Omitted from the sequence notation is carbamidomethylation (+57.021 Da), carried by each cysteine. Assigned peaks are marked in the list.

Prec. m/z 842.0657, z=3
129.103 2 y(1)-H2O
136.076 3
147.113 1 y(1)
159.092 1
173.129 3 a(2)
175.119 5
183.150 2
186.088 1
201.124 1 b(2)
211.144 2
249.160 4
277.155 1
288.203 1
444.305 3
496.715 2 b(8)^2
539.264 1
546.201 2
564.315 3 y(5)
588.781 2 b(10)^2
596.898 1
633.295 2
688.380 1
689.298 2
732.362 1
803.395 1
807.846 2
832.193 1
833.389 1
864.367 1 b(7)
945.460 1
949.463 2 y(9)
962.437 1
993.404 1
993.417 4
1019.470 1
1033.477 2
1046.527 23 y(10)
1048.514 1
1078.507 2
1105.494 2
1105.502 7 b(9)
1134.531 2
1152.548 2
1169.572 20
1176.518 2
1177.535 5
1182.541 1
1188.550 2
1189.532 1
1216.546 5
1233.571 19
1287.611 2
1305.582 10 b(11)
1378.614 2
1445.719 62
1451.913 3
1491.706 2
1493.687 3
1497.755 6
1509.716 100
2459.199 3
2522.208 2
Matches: {"SIEMHHEQLAEATPGDNVGFNVK with an M+1 precursor": 0.75}
Precursor neutral mass: 2523.175 Da (M+1 peak)

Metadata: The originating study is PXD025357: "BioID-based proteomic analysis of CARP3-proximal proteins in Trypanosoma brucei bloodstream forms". The sample derives from Trypanosoma brucei. The sample: material: cells; time: bloodstream form. The protease here was trypsin. The measurements were made on Q Exactive. The peak lists were processed by MaxQuant, which moves fragments of known charge to their 1+ m/z.